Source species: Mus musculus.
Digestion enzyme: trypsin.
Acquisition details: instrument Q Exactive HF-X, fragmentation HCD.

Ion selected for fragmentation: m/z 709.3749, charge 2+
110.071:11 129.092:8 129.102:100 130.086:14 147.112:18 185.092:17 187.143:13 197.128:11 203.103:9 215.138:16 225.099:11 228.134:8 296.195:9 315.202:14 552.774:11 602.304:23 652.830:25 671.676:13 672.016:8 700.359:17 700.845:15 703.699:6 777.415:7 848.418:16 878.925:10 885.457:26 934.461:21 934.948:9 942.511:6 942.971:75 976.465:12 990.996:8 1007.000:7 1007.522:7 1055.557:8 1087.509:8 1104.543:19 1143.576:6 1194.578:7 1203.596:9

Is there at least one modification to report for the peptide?
Negative.

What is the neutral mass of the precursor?
Subtract 1.00728 from the m/z and multiply the result by 2: 1416.735 Da.

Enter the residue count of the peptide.
The peptide is 13 residues long.

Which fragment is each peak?
y1	147.112
y8	848.418
y9	976.465
y10	1104.543
y10^2+	552.774
y11	1203.596
y11^2+	602.304
y12^2+	652.830
b2	215.138
b10	1055.557
y1-H2O	129.102
y1-NH3	130.086
y10-NH3	1087.509
b2-H2O	197.128
b3-H2O	296.195
a2	187.143
precursor-H2O^2+	700.359

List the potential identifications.
ITVQQGRTGNSEK (99%)

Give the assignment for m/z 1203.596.
For m/z 1203.596, the assignment is y11: the last 11 residues (VQQGRTGNSEK), charge 1+.

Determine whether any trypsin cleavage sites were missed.
1 skipped, after R7.

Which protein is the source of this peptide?
Pre-mRNA 3'-end-processing factor FIP1 (Fip1l1, Q9D824), residues 210 to 222.